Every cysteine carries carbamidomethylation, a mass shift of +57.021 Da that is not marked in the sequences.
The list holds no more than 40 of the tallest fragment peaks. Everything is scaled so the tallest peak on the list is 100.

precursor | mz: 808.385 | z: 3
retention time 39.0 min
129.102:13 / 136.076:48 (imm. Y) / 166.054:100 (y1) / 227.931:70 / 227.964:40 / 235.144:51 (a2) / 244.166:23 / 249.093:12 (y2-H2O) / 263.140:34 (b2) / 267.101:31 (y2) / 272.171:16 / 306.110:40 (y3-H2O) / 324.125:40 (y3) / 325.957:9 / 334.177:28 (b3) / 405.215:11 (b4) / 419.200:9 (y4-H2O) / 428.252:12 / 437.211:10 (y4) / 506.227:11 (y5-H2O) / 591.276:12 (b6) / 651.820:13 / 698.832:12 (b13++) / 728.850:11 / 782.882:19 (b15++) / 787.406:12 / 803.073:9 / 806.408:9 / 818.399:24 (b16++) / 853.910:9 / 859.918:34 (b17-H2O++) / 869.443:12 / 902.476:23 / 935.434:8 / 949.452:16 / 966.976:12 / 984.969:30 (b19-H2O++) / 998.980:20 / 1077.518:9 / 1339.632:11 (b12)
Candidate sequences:
1. VYAAADPYHHTIGPAATYSIGTM(ox)	99%
Matched intensity: 62% | Cleavages seen: 12 of 22 | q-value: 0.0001 | Protein's organism: Heterocephalus glaber | Order not fixed by the main ion series: V1-Y2, A5-D6, P7-I12, P14-A15, T17-S19

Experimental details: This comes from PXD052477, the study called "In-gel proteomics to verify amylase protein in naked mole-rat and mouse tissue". The study covers Mus musculus and Heterocephalus glaber. Conditions of this sample: extract: in-gel tryptic digest. The digestion used trypsin. Instrument: Orbitrap Exploris 480; fragmentation: HCD.